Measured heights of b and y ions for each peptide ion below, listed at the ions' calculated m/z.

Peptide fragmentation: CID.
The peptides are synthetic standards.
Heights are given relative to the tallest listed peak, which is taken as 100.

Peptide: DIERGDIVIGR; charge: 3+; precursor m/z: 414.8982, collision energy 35
507.79 | 100 <y9++>; 345.22 | 85 <y3>
449.74 | 74 <b8++>; 444.29 | 40 <y4>
400.20 | 39 <b7++>; 799.39 | 30 <b7>
232.14 | 28 <y2>; 506.28 | 23 <b9++>
229.12 | 17 <b2>; 222.65 | 16 <y4++>
686.31 | 10 <b6>; 173.12 | 8 <y3++>
279.19 | 8 <y5++>; 898.46 | 7 <b8>
358.16 | 6 <b3>; 343.66 | 6 <b6++>
443.27 | 5 <y8++>; 557.38 | 4 <y5>
571.28 | 3 <b5>; 175.12 | 2 <y1>
286.15 | 2 <b5++>; 257.63 | 2 <b4++>
534.79 | 2 <b10++>; 514.26 | 1 <b4>
672.40 | 1 <y6>; 365.22 | 1 <y7++>
729.43 | 1 <y7>

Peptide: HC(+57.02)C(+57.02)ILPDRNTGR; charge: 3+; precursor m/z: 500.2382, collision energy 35
681.32 | 100 <y11++>; 601.31 | 57 <y10++>
302.17 | 14 <y5++>; 298.10 | 9 <b2>
464.75 | 9 <y8++>; 521.29 | 6 <y9++>
408.21 | 5 <y7++>; 571.21 | 5 <b4>
684.30 | 4 <b5>; 603.33 | 3 <y5>
458.13 | 3 <b3>; 662.80 | 3 <b11++>
448.69 | 2 <b7++>; 447.23 | 2 <y4>
896.38 | 2 <b7>; 175.12 | 2 <y1>
526.74 | 1 <b8++>; 583.76 | 1 <b9++>
333.19 | 1 <y3>; 634.29 | 1 <b10++>
815.41 | 1 <y7>; 342.65 | 1 <b5++>
391.18 | 1 <b6++>; 781.35 | 1 <b6>
359.68 | 1 <y6++>; 286.11 | 1 <b4++>
232.14 | 1 <y2>; 718.36 | 1 <y6>
167.10 | 1 <y3++>; 229.57 | 1 <b3++>
224.12 | 1 <y4++>; 928.50 | 1 <y8>
1041.58 | 1 <y9>; 1166.52 | 1 <b9>

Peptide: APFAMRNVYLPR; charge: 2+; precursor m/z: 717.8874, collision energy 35
1163.60 | 100 <b10>; 761.43 | 42 <y6>
1050.52 | 34 <b9>; 548.32 | 25 <y4>
272.17 | 23 <y2>; 674.34 | 22 <b6>
647.39 | 17 <y5>; 887.46 | 16 <b8>
1260.66 | 15 <b11>; 682.37 | 13 <y11++>
385.26 | 12 <y3>; 788.39 | 10 <b7>
560.31 | 9 <y9++>; 316.17 | 9 <b3>
633.84 | 8 <y10++>; 387.20 | 7 <b4>
524.79 | 6 <y8++>; 518.24 | 5 <b5>
525.76 | 5 <b9++>; 444.23 | 4 <b8++>
394.70 | 4 <b7++>; 630.83 | 3 <b11++>
582.31 | 3 <b10++>; 1119.61 | 3 <y9>
917.53 | 2 <y7>; 459.27 | 2 <y7++>
1048.57 | 1 <y8>; 381.22 | 1 <y6++>
1266.68 | 1 <y10>

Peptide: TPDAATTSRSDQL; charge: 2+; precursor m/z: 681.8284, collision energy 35
907.45 | 100 <y8>; 616.28 | 87 <b12++>
806.40 | 58 <y7>; 978.49 | 53 <y9>
901.44 | 41 <b9>; 1103.50 | 37 <b11>
705.35 | 35 <y6>; 552.25 | 31 <b11++>
456.21 | 26 <b5>; 988.47 | 25 <b10>
631.30 | 20 <y12++>; 385.17 | 19 <b4>
618.32 | 19 <y5>; 462.22 | 18 <y4>
1049.52 | 17 <y10>; 314.13 | 15 <b3>
1164.55 | 13 <y11>; 557.26 | 12 <b6>
658.30 | 9 <b7>; 260.16 | 7 <y2>
375.19 | 5 <y3>; 745.34 | 5 <b8>
582.78 | 4 <y11++>; 451.22 | 3 <b9++>
199.11 | 2 <b2>; 353.18 | 2 <y6++>
489.75 | 2 <y9++>; 525.26 | 2 <y10++>
454.23 | 2 <y8++>; 1231.55 | 1 <b12>
1261.60 | 1 <y12>

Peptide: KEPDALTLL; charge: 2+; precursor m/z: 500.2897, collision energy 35
434.74 | 100 <b8++>; 868.48 | 99 <b8>
755.39 | 89 <b7>; 654.35 | 61 <b6>
245.19 | 40 <y2>; 346.23 | 32 <y3>
742.43 | 23 <y7>; 541.26 | 15 <b5>
459.32 | 13 <y4>; 378.20 | 13 <b7++>
470.22 | 6 <b4>; 258.14 | 4 <b2>
530.35 | 2 <y5>; 355.20 | 2 <b3>
645.38 | 1 <y6>; 871.48 | 1 <y8>
271.13 | 1 <b5++>

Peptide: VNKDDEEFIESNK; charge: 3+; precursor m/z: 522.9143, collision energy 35
477.23 | 100 <y4>; 590.31 | 76 <y5>
489.21 | 49 <b8++>; 737.38 | 34 <y6>
830.35 | 31 <b7>; 369.20 | 31 <y6++>
734.33 | 30 <y12++>; 415.68 | 29 <b7++>
977.42 | 27 <b8>; 677.31 | 25 <y11++>
348.19 | 23 <y3>; 545.76 | 20 <b9++>
295.66 | 18 <y5++>; 610.28 | 13 <b10++>
701.31 | 12 <b6>; 572.27 | 7 <b5>
261.16 | 6 <y2>; 351.16 | 5 <b6++>
342.21 | 5 <b3>; 214.12 | 5 <b2>
866.43 | 4 <y7>; 433.72 | 3 <y7++>
457.24 | 3 <b4>; 653.79 | 2 <b11++>
498.24 | 2 <y8++>; 286.64 | 2 <b5++>
1090.51 | 2 <b9>; 613.26 | 1 <y10++>
239.12 | 1 <y4++>; 229.12 | 1 <b4++>
995.47 | 1 <y8>; 1225.52 | 1 <y10>
147.11 | 1 <y1>; 1110.49 | 1 <y9>
1219.55 | 1 <b10>

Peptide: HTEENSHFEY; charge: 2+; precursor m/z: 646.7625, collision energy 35
556.23 | 100 <b9++>; 491.70 | 24 <b8++>
418.17 | 22 <b7++>; 835.33 | 16 <b7>
1054.41 | 10 <y8>; 982.40 | 9 <b8>
1155.46 | 8 <y9>; 698.27 | 6 <b6>
458.19 | 6 <y3>; 239.11 | 4 <b2>
595.25 | 3 <y4>; 925.37 | 3 <y7>
611.24 | 3 <b5>; 796.33 | 3 <y6>
682.28 | 2 <y5>; 497.20 | 2 <b4>
311.12 | 2 <y2>; 306.12 | 1 <b5++>
368.16 | 1 <b3>; 1111.44 | 1 <b9>
578.23 | 1 <y9++>; 182.08 | 1 <y1>
527.71 | 1 <y8++>; 463.19 | 1 <y7++>
349.64 | 1 <b6++>; 398.67 | 1 <y6++>
341.65 | 1 <y5++>

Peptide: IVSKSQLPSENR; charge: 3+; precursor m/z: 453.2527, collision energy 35
573.30 | 100 <y10++>; 301.65 | 24 <y5++>
602.29 | 22 <y5>; 378.73 | 14 <b7++>
622.83 | 11 <y11++>; 213.16 | 10 <b2>
756.46 | 8 <b7>; 643.38 | 3 <b6>
505.24 | 3 <y4>; 418.20 | 2 <y3>
427.26 | 1 <b8++>; 358.19 | 1 <y6++>
322.19 | 1 <b6++>; 529.78 | 1 <y9++>
289.16 | 1 <y2>; 428.29 | 1 <b4>
930.46 | 1 <y8>; 515.32 | 1 <b5>
715.37 | 1 <y6>; 470.78 | 1 <b9++>
465.74 | 1 <y8++>; 300.19 | 1 <b3>
422.22 | 1 <y7++>; 175.12 | 1 <y1>
843.43 | 1 <y7>; 592.32 | 1 <b11++>

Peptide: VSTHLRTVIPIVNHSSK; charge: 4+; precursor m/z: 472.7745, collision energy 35
597.01 | 100 <y16+++>; 568.00 | 65 <y15+++>
441.25 | 60 <y8++>; 458.24 | 35 <y4>
504.30 | 35 <b9++>; 609.37 | 31 <b11++>
572.28 | 30 <y5>; 534.31 | 27 <y14+++>
881.48 | 24 <y8>; 447.76 | 23 <b8++>
552.83 | 23 <b10++>; 450.93 | 22 <y12+++>
671.35 | 19 <y6>; 439.61 | 15 <b12+++>
488.63 | 10 <y13+++>; 497.79 | 9 <y9++>
398.23 | 8 <b7++>; 187.11 | 7 <b2>
336.18 | 6 <y6++>; 336.54 | 6 <b9+++>
523.31 | 6 <b14+++>; 425.21 | 5 <b4>
658.91 | 5 <b12++>; 784.43 | 5 <y7>
784.46 | 5 <b14++>; 286.64 | 5 <y5++>
321.18 | 4 <y3>; 347.70 | 4 <b6++>
581.33 | 4 <b16+++>; 538.30 | 4 <b5>
715.93 | 4 <b13++>; 398.90 | 3 <y11+++>
547.32 | 3 <y10++>; 732.44 | 3 <y13++>
406.58 | 3 <b11+++>; 1007.60 | 3 <b9>
795.45 | 2 <b7>; 229.62 | 2 <y4++>
894.52 | 2 <b8>; 234.14 | 2 <y2>
392.72 | 2 <y7++>; 147.11 | 2 <y1>
298.84 | 2 <b8+++>; 269.65 | 2 <b5++>
294.50 | 1 <y8+++>; 262.15 | 1 <y7+++>
994.57 | 1 <y9>; 213.11 | 1 <b4++>
288.16 | 1 <b3>; 332.19 | 1 <y9+++>
232.14 | 1 <b6+++>; 224.45 | 1 <y6+++>
477.62 | 1 <b13+++>; 365.22 | 1 <y10+++>
694.40 | 1 <b6>; 153.42 | 1 <y4+++>
191.43 | 1 <y5+++>; 1217.74 | 1 <b11>
1104.65 | 1 <b10>; 851.49 | 1 <y15++>
161.09 | 1 <y3++>

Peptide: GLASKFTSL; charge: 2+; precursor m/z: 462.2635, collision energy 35
753.41 | 100 <y7>; 682.38 | 39 <y6>
171.11 | 29 <b2>; 705.39 | 17 <b7>
377.21 | 15 <y7++>; 792.43 | 15 <b8>
242.15 | 13 <b3>; 595.34 | 12 <y5>
219.13 | 11 <y2>; 329.18 | 10 <b4>
396.72 | 7 <b8++>; 604.35 | 4 <b6>
433.75 | 4 <y8++>; 320.18 | 3 <y3>
132.10 | 1 <y1>; 467.25 | 1 <y4>
229.14 | 1 <b5++>; 341.69 | 1 <y6++>
353.20 | 1 <b7++>; 457.28 | 1 <b5>
298.18 | 1 <y5++>; 302.68 | 1 <b6++>